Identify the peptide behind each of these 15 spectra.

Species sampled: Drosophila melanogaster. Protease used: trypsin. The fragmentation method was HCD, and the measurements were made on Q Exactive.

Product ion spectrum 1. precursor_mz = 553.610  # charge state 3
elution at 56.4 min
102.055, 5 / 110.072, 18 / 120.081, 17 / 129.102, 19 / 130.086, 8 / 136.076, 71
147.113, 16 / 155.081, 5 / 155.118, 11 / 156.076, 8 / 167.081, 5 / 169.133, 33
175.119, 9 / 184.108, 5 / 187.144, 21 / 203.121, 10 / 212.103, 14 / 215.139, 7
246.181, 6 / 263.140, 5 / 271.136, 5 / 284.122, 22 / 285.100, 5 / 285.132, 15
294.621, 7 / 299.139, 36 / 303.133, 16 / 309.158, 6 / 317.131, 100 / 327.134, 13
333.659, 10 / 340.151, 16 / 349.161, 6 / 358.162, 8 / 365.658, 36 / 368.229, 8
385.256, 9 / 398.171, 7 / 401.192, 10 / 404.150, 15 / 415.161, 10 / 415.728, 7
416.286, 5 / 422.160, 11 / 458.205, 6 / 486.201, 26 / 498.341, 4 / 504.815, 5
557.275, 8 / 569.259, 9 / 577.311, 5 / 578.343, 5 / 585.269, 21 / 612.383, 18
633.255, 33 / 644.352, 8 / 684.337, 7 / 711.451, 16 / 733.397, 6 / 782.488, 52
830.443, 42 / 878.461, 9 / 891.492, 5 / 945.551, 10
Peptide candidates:
* HM[+15.9949]HPNPVPGEMAVVK: 0.99
Monoisotopic mass: 1657.8069 Da | Explained intensity: 45% | Observed mass: 1657.808 Da
Peak annotations: 317.131 b5²⁺; 830.443 y8; 365.658 b6²⁺; 633.255 b5; 486.201 int(PGEMA); 284.122 int(PGE); 585.269 int(PGEMAV); 129.102 y1-H2O; 110.072 imm(H); 147.113 y1; 404.150 b3-H2O; 422.160 b3; 415.161 int(PGEM); 569.259 b5-CH4SO; 358.162 b3-CH4SO; 130.086 y1-NH3; 415.728 y8²⁺; 349.161 int(HPN); 733.397 y7; 246.181 y2; 309.158 int(PNP); 285.100 b2; 102.055 imm(E); 416.286 y4

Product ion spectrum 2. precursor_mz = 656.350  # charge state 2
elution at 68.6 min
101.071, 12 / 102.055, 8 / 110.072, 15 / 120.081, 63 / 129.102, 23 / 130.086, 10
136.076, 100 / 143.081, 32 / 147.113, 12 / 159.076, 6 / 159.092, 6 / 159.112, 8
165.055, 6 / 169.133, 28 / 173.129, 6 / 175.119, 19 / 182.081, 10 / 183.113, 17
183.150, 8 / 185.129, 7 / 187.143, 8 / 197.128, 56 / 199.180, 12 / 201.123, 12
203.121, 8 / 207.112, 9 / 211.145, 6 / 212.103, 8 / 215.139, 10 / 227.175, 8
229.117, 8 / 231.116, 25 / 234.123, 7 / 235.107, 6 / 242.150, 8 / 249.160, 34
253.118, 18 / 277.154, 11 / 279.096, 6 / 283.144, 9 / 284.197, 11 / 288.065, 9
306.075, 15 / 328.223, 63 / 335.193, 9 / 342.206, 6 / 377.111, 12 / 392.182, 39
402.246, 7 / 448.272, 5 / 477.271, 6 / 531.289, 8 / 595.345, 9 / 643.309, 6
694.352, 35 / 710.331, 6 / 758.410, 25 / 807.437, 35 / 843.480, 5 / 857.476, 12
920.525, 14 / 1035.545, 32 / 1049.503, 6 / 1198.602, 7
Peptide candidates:
* IYDIIYELNR: 0.99
Monoisotopic mass: 1310.6871 Da | Explained intensity: 33% | Observed mass: 1310.685 Da
Peak annotations: 136.076 imm(Y); 392.182 b3; 807.437 y6; 694.352 y5; 249.160 a2; 1035.545 y8; 175.119 y1; 920.525 y7; 277.154 b2; 531.289 y4; 102.055 imm(E); 1198.602 y9; 402.246 y3

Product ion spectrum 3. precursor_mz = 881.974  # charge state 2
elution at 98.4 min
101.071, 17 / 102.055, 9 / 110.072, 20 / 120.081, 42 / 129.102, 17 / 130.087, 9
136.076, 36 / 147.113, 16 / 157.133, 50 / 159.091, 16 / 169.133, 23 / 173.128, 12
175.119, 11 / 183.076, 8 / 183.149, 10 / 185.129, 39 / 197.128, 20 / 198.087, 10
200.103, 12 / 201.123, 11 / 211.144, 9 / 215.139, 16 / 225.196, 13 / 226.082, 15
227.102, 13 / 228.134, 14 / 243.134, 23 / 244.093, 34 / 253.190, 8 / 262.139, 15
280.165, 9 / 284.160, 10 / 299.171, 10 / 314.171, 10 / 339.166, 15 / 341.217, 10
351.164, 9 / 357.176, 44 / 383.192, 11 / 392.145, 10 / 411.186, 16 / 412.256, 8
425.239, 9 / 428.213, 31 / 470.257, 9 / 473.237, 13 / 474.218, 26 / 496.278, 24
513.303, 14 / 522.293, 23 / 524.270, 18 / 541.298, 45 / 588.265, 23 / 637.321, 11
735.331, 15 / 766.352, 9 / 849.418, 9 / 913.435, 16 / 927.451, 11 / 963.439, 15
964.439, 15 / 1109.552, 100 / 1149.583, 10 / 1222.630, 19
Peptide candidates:
* AIENLLPVFEDFLDK: 0.90
Monoisotopic mass: 1761.9189 Da | Explained intensity: 54% | Observed mass: 1761.933 Da
Peak annotations: 1109.552 y9; 157.133 a2; 541.298 b5; 357.176 int(IEN); 120.081 imm(F); 185.129 b2; 428.213 b4; 588.265 int(PVFED); 522.293 y4; 1222.630 y10; 524.270 b5-NH3; 129.102 y1-H2O; 913.435 y7; 411.186 b4-NH3; 147.113 y1; 735.331 int(PVFEDF); 339.166 int(IEN-H2O); 262.139 y2; 513.303 a5; 473.237 int(PVFE); 637.321 y5; 341.217 int(NLL); 314.171 b3; 392.145 int(FED); 102.055 imm(E); 470.257 int(IENL); 130.087 y1-NH3

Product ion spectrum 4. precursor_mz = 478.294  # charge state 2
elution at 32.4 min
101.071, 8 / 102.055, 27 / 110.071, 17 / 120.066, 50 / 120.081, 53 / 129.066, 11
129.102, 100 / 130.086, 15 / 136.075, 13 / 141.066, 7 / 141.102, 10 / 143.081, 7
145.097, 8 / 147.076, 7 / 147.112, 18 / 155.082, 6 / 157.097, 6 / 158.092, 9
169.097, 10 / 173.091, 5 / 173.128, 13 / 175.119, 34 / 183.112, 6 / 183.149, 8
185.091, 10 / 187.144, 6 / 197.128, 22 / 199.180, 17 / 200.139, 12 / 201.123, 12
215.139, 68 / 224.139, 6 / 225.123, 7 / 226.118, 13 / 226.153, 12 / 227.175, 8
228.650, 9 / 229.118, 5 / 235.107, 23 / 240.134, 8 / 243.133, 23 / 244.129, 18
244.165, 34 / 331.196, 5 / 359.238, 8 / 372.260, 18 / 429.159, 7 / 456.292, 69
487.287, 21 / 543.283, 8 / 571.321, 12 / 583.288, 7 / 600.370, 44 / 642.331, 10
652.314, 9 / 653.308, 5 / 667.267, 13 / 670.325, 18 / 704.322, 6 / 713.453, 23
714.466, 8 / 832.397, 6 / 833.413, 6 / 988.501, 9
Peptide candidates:
* ELILDKPK: 0.99
Monoisotopic mass: 954.5750 Da | Explained intensity: 38% | Observed mass: 954.573 Da
Peak annotations: 129.102 y1-H2O; 215.139 a2; 600.370 y5; 244.165 y2; 102.055 a1; 243.133 b2; 713.453 y6; 487.287 y4; 147.112 y1; 372.260 y3; 130.086 y1-NH3; 226.153 y2-H2O; 225.123 b2-H2O

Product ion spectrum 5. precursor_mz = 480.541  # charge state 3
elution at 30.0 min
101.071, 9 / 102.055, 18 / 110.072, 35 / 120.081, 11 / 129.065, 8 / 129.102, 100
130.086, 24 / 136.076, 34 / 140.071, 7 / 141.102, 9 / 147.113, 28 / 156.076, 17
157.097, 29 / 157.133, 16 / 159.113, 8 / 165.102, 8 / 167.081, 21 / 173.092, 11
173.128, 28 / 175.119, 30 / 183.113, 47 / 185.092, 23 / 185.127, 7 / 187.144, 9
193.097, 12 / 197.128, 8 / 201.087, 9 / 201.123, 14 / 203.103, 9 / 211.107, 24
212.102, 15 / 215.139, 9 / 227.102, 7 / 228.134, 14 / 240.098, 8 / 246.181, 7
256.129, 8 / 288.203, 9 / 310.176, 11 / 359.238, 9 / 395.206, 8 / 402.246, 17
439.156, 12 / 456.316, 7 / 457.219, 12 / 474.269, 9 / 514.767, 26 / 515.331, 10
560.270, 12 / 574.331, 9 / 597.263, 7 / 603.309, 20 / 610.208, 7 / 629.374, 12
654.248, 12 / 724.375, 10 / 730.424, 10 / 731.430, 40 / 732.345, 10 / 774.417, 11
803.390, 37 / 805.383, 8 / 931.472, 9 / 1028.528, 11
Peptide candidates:
* SQHGEDPESYYK: 0.90
Monoisotopic mass: 1438.6001 Da | Explained intensity: 27% | Observed mass: 1438.601 Da
Peak annotations: 129.102 y1-H2O; 110.072 imm(H); 136.076 imm(Y); 147.113 y1; 130.086 y1-NH3; 102.055 imm(E); 560.270 y4; 654.248 b6; 310.176 y2; 101.071 imm(Q)

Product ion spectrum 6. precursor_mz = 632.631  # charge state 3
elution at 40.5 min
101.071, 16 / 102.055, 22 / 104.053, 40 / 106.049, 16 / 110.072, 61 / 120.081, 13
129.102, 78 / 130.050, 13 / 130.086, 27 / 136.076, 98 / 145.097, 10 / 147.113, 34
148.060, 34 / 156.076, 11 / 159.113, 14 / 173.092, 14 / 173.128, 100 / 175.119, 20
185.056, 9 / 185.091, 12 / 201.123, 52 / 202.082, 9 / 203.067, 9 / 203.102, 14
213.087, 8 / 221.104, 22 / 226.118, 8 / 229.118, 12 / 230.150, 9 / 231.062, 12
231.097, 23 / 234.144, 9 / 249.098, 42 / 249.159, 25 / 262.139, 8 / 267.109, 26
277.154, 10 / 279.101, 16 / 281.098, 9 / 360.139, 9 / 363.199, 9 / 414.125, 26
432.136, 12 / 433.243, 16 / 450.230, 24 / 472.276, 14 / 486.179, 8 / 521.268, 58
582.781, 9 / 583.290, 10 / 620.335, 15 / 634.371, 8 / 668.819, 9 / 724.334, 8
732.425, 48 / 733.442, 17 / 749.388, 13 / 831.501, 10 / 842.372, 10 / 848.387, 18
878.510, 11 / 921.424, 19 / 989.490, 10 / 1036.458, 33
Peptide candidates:
* SLTEEATKDGDEVASSTR: 0.99
Monoisotopic mass: 1894.8756 Da | Explained intensity: 30% | Observed mass: 1894.871 Da
Peak annotations: 173.128 a2; 521.268 y5; 201.123 b2; 1036.458 y10; 450.230 y4; 102.055 imm(E); 175.119 y1; 921.424 y9; 848.387 y16²⁺; 620.335 y6; 749.388 y7; 668.819 y13²⁺; 360.139 int(TEE); 582.781 y11²⁺; 363.199 y3; 724.334 y14-H2O²⁺

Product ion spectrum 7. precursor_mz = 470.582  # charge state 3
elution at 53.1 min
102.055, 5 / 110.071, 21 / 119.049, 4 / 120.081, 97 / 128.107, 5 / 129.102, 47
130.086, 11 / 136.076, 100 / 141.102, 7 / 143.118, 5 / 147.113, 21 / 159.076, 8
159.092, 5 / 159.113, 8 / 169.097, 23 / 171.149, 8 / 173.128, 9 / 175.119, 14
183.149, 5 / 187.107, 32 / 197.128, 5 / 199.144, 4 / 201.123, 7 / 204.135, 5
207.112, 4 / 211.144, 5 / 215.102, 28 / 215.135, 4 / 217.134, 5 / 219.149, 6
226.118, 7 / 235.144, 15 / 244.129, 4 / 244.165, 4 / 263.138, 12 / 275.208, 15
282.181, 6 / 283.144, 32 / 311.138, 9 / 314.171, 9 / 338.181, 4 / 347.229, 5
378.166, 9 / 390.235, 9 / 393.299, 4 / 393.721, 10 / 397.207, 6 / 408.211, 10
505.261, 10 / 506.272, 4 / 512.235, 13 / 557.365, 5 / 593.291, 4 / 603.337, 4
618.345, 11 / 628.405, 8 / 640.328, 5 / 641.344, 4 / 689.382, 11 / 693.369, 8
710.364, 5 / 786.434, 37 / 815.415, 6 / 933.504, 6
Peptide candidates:
* VDVYFPAIDDKK: 0.99
Monoisotopic mass: 1408.7238 Da | Explained intensity: 73% | Observed mass: 1408.724 Da
Peak annotations: 136.076 imm(Y); 120.081 imm(F); 129.102 y1-H2O; 786.434 y7; 187.107 a2; 283.144 int(YF-CO); 215.102 b2; 169.097 int(PA); 147.113 y1; 275.208 y2; 235.144 int(VY-CO); 512.235 int(PAIDD); 263.138 int(VY); 130.086 y1-NH3; 618.345 y5; 689.382 y6; 393.721 y7²⁺; 505.261 y4; 390.235 y3; 378.166 int(DVY); 311.138 int(YF); 314.171 b3; 141.102 int(PA-CO); 282.181 int(PAI); 933.504 y8; 397.207 int(PAID); 640.328 int(PAIDDK); 244.129 y4-H2O²⁺

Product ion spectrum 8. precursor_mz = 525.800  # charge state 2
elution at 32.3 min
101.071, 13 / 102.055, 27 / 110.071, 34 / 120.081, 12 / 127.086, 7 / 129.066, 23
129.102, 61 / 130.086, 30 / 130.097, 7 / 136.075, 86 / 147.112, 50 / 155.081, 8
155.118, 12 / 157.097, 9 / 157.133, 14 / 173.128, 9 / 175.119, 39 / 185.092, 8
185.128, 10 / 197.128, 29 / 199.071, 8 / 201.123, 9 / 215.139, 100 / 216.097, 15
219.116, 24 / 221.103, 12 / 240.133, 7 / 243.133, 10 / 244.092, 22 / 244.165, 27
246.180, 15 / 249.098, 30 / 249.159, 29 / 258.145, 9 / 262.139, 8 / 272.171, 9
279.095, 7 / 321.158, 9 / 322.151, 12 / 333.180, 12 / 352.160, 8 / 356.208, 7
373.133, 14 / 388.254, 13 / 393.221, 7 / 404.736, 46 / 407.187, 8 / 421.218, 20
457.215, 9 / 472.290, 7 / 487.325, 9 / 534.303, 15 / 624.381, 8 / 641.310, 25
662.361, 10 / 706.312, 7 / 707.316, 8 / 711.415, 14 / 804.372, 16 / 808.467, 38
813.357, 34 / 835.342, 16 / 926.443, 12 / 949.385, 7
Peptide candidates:
* EIPSHVLQK: 0.99
Monoisotopic mass: 1049.5869 Da | Explained intensity: 45% | Observed mass: 1049.585 Da
Peak annotations: 215.139 a2; 129.102 y1-H2O; 147.112 y1; 404.736 y7²⁺; 808.467 y7; 110.071 imm(H); 130.086 y1-NH3; 102.055 a1; 244.165 y4²⁺; 421.218 int(PSHV); 534.303 int(PSHVL); 711.415 y6; 101.071 imm(Q); 388.254 y3; 322.151 int(PSH); 662.361 int(PSHVLQ); 243.133 b2; 258.145 y2-NH3; 487.325 y4; 624.381 y5; 356.208 y6²⁺

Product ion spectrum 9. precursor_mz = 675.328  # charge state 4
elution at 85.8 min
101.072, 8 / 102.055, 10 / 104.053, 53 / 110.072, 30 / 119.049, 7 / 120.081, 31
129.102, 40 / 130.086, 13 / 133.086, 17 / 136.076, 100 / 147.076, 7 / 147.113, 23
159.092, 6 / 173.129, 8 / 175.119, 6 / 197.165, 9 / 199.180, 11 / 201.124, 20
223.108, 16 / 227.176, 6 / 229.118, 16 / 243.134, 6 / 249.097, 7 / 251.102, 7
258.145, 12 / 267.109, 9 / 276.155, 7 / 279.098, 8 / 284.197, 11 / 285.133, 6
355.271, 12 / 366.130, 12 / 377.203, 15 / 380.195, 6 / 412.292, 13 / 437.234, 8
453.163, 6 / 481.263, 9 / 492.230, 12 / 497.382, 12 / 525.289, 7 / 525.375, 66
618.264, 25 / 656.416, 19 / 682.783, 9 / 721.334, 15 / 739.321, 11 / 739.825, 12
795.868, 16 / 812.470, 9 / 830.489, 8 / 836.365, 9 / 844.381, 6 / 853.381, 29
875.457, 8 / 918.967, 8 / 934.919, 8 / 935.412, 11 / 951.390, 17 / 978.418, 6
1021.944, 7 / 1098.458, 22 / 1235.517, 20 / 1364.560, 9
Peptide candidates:
* KLIGIMSSYDLLEHFDDTQDTEK: 0.99
Monoisotopic mass: 2697.2844 Da | Explained intensity: 88% | Observed mass: 2697.283 Da
Peak annotations: 136.076 imm(Y); 525.375 b5; 104.053 imm(M); 129.102 y1-H2O; 120.081 imm(F); 110.072 imm(H); 853.381 y14²⁺; 618.264 y10²⁺; 147.113 y1; 1098.458 y9; 201.124 int(DL-CO); 1235.517 y10; 656.416 b6; 951.390 y8; 223.108 int(SY-CO); 229.118 int(DL); 795.868 y13²⁺; 377.203 y3; 721.334 y6; 412.292 b4; 130.086 y1-NH3; 497.382 a5; 492.230 y4; 258.145 y2-H2O; 366.130 int(SYD); 355.271 b3; 739.825 y12²⁺ 13C; 739.321 y12²⁺; 284.197 int(LIG); 935.412 y15²⁺ 13C; 199.180 int(LI-CO); 102.055 imm(E); 836.365 y7; 1364.560 y11; 682.783 y11²⁺; 812.470 b8-H2O; 267.109 int(EH); 101.072 imm(Q); 279.098 int(YD); 934.919 y15²⁺; 251.102 int(SY); 276.155 y2; 249.097 int(EH-H2O); 1021.944 y17²⁺; 380.195 int(LEH); 243.134 int(LE); 285.133 int(HF); 453.163 int(SSYD); 227.176 int(LI); 844.381 y14-H2O²⁺

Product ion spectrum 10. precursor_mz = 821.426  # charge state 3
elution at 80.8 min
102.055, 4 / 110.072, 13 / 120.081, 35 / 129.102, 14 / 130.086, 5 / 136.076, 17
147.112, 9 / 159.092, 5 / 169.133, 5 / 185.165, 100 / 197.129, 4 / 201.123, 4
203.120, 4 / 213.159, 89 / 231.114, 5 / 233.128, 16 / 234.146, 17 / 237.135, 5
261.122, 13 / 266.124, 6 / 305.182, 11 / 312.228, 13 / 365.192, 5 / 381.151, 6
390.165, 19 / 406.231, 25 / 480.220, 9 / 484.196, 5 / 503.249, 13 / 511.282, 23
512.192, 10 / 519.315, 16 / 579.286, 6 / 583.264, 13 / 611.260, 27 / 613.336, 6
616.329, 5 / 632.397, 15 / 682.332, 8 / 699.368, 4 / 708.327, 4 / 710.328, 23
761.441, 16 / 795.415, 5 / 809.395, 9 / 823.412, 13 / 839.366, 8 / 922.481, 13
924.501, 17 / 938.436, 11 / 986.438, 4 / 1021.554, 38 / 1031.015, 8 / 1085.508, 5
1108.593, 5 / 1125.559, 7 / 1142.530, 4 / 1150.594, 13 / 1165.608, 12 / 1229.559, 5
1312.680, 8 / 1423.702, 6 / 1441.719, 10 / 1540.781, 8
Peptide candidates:
* VLVMDAGHVVEFGSPYELLTASK: 0.99
Monoisotopic mass: 2461.2563 Da | Explained intensity: 78% | Observed mass: 2461.256 Da
Peak annotations: 185.165 a2; 213.159 b2; 1021.554 b10; 120.081 imm(F); 406.231 y4; 511.282 b10²⁺; 390.165 int(PYE); 136.076 imm(Y); 924.501 y8; 234.146 y2; 761.441 y7; 233.128 int(PY-CO); 519.315 y5; 632.397 y6; 129.102 y1-H2O; 312.228 b3; 261.122 int(PY); 922.481 b9; 1150.594 b11; 823.412 b8; 503.249 int(PYEL); 110.072 imm(H); 1165.608 y11; 305.182 y3; 1441.719 b14; 147.112 y1; 1540.781 y14; 1312.680 y12; 1125.559 y21²⁺; 381.151 int(DAGH); 1423.702 b14-H2O; 266.124 int(AGH); 130.086 y1-NH3; 365.192 int(AGHV); 237.135 int(HV); 1108.593 y10; 795.415 a8; 231.114 int(VM); 203.120 int(VM-CO); 102.055 imm(E)

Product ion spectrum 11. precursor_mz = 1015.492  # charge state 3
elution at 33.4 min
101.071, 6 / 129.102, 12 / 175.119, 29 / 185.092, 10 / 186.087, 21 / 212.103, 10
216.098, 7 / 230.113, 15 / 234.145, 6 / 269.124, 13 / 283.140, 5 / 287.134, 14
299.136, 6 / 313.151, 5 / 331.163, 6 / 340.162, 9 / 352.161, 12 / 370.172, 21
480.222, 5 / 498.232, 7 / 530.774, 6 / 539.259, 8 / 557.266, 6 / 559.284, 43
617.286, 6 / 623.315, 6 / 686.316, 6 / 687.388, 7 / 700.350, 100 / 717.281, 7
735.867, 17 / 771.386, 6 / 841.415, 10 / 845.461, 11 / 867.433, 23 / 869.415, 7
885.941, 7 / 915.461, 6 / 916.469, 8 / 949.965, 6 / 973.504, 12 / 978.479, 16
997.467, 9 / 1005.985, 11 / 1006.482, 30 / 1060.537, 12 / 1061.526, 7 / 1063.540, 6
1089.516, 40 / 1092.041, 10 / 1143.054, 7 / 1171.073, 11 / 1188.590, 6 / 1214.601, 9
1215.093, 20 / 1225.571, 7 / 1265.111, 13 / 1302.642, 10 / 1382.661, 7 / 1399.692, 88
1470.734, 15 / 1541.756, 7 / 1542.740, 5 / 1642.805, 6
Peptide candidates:
* ANTTQTSGTGGLGGAGATAAPGGGASGAGTKPTADR: 0.99
Monoisotopic mass: 3043.4555 Da | Explained intensity: 79% | Observed mass: 3043.454 Da
Peak annotations: 700.350 y16²⁺; 1399.692 y16; 559.284 y5; 1089.516 b12; 175.119 y1; 186.087 b2; 370.172 b4-H2O; 1215.093 y30²⁺ 13C; 735.867 y17²⁺; 978.479 y24²⁺; 1470.734 y17; 230.113 int(TQ); 287.134 b3; 1265.111 y31²⁺; 269.124 b3-H2O; 1060.537 y11; 973.504 y10; 1171.073 y29²⁺; 845.461 y8; 1302.642 y15; 1092.041 y27²⁺; 212.103 int(PGG); 1214.601 y30²⁺; 340.162 int(PGGGA); 916.469 y9; 687.388 y6; 1061.526 a12; 498.232 b5-H2O; 1541.756 y18; 885.941 y21²⁺; 1382.661 y16-NH3; 216.098 int(NT); 617.286 b6; 331.163 int(TTQ); 1063.540 y26²⁺; 1642.805 y19; 686.316 b7-H2O; 771.386 y18²⁺; 1188.590 y13; 101.071 imm(Q); 623.315 y14²⁺; 949.965 y23²⁺; 530.774 y11²⁺; 283.140 int(APGG); 313.151 int(TTQ-H2O)

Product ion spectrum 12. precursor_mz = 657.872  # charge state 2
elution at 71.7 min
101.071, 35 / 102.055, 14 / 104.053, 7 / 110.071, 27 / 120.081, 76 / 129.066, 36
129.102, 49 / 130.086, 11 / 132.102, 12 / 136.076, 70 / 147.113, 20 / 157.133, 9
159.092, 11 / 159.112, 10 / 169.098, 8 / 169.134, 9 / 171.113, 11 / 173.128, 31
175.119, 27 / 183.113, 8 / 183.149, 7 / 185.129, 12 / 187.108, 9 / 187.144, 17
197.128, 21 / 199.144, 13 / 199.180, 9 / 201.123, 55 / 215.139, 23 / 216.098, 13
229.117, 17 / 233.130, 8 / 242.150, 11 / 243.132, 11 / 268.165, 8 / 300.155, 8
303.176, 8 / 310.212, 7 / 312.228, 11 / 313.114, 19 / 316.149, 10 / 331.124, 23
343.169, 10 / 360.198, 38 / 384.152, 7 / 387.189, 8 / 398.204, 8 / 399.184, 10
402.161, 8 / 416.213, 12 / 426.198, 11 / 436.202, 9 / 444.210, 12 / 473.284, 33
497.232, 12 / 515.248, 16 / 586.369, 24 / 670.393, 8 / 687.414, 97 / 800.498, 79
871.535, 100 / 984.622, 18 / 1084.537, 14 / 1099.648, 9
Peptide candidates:
* GASDLAITLLGGAR: 0.99
Monoisotopic mass: 1313.7303 Da | Explained intensity: 62% | Observed mass: 1313.729 Da
Peak annotations: 871.535 y9; 687.414 y7; 800.498 y8; 201.123 int(DL-CO); 360.198 y4; 129.066 b2; 101.071 a2; 473.284 y5; 175.119 y1; 586.369 y6; 215.139 int(IT); 331.124 b4; 197.128 int(IT-H2O); 313.114 b4-H2O; 984.622 y10; 187.144 int(IT-CO); 229.117 int(DL); 515.248 b6; 216.098 b3; 185.129 int(LA); 416.213 a5; 497.232 b6-H2O; 444.210 b5; 171.113 int(LG); 426.198 b5-H2O; 343.169 y4-NH3; 316.149 int(SDL); 1099.648 y11; 157.133 int(LA-CO); 387.189 int(ASDL); 670.393 y7-NH3; 303.176 y3; 300.155 int(DLA)

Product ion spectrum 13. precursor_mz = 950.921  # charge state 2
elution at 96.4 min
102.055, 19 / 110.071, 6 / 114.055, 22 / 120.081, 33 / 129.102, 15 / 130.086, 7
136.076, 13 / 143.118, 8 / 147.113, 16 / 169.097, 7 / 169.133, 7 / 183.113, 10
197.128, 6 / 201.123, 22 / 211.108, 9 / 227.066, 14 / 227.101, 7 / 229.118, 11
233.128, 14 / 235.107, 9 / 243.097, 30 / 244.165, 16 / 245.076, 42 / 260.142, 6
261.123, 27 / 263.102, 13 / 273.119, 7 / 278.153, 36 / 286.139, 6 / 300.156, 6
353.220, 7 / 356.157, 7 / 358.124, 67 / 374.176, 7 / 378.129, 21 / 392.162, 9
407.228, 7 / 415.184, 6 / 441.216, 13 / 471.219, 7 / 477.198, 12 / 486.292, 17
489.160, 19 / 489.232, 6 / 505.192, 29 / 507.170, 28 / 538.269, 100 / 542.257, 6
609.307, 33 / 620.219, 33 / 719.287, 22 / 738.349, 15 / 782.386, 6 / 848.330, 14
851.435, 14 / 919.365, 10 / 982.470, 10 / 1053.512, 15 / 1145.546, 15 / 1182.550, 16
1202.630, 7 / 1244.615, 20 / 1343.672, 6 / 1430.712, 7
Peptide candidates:
* [+42.0106]-AEDFDVEAMLEAPYMK: 0.99
Monoisotopic mass: 1899.8271 Da | Explained intensity: 79% | Observed mass: 1899.827 Da
Peak annotations: 538.269 y4; 358.124 b3; 245.076 int(ED); 278.153 y2; 609.307 y5; 120.081 imm(F); 620.219 b5; 243.097 b2; 505.192 b4; 507.170 int(EDFD); 261.123 y2-NH3; 201.123 int(VE-CO); 719.287 b6; 114.055 b1; 378.129 int(DFD); 102.055 imm(E); 1182.550 y10; 147.113 y1; 1053.512 y9; 129.102 y1-H2O; 738.349 y6; 848.330 b7; 851.435 y7; 227.066 int(ED-H2O); 136.076 imm(Y); 263.102 int(DF); 441.216 y3; 477.198 a4; 229.118 int(VE); 919.365 b8; 982.470 y8; 211.108 int(VE-H2O); 392.162 int(PYM); 235.107 int(DF-CO); 374.176 int(MLE); 130.086 y1-NH3; 169.097 int(AP); 300.156 int(VEA); 260.142 y2-H2O; 415.184 int(DVEA)

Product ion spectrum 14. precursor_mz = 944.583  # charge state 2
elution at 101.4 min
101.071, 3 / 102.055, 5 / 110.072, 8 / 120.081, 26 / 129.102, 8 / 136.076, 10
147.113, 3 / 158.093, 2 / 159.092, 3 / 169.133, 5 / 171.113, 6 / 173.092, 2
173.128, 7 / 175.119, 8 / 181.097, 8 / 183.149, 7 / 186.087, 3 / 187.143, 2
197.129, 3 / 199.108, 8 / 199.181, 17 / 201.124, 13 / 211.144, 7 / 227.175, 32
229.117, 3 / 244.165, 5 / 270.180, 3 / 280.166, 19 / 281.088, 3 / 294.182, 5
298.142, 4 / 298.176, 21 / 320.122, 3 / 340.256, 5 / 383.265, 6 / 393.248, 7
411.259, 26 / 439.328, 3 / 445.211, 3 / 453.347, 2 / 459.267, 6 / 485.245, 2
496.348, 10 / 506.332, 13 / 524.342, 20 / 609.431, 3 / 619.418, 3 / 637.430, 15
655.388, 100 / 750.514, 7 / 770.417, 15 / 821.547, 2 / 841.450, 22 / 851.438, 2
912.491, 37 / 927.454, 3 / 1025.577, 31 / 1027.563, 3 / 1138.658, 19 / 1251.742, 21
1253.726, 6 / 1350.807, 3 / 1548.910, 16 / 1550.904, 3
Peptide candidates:
* LLLPTVLLLAADPVANVR: 0.99
Monoisotopic mass: 1887.1557 Da | Explained intensity: 76% | Observed mass: 1887.151 Da
Peak annotations: 655.388 y6; 912.491 y9; 227.175 b2; 1025.577 y10; 411.259 int(LPTV); 841.450 y8; 1251.742 y12; 298.176 int(PTV); 524.342 int(PTVLL); 1138.658 y11; 280.166 int(PTV-H2O); 199.181 a2; 1548.910 y15; 770.417 y7; 637.430 b6; 201.124 int(TV); 199.108 int(PT); 175.119 y1; 181.097 int(PT-H2O); 211.144 int(LP); 183.149 int(LP-CO); 173.128 int(TV-CO); 750.514 b7; 171.113 int(VA); 459.267 y4; 169.133 int(PV-CO); 340.256 b3; 186.087 int(AN); 609.431 a6; 197.129 int(PV); 619.418 b6-H2O; 1350.807 y13; 439.328 int(VLLL); 158.093 y1-NH3

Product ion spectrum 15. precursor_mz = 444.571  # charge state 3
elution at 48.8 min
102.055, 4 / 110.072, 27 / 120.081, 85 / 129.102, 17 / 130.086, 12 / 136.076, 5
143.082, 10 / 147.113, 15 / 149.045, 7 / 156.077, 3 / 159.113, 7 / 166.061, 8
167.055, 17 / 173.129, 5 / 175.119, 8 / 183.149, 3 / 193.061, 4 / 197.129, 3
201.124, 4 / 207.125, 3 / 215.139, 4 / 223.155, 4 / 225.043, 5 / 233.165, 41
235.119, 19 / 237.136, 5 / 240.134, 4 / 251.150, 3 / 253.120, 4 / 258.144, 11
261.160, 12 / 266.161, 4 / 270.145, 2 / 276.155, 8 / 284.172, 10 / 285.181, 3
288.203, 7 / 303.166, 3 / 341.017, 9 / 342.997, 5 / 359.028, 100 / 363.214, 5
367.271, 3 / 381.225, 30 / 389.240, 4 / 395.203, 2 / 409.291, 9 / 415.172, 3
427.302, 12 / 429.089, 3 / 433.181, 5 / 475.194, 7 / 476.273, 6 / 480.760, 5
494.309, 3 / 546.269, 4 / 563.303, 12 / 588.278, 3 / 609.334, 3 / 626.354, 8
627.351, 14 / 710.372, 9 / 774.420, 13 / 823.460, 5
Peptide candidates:
* NGTVHIFSSIEK: 0.99
Monoisotopic mass: 1330.6881 Da | Explained intensity: 34% | Observed mass: 1330.691 Da
Peak annotations: 120.081 imm(F); 110.072 imm(H); 129.102 y1-H2O; 147.113 y1; 130.086 y1-NH3; 563.303 y5; 258.144 y2-H2O; 710.372 y6; 276.155 y2; 476.273 y4; 823.460 y7; 480.760 y8²⁺; 102.055 imm(E); 389.240 y3; 609.334 y11²⁺; 395.203 int(GTVH)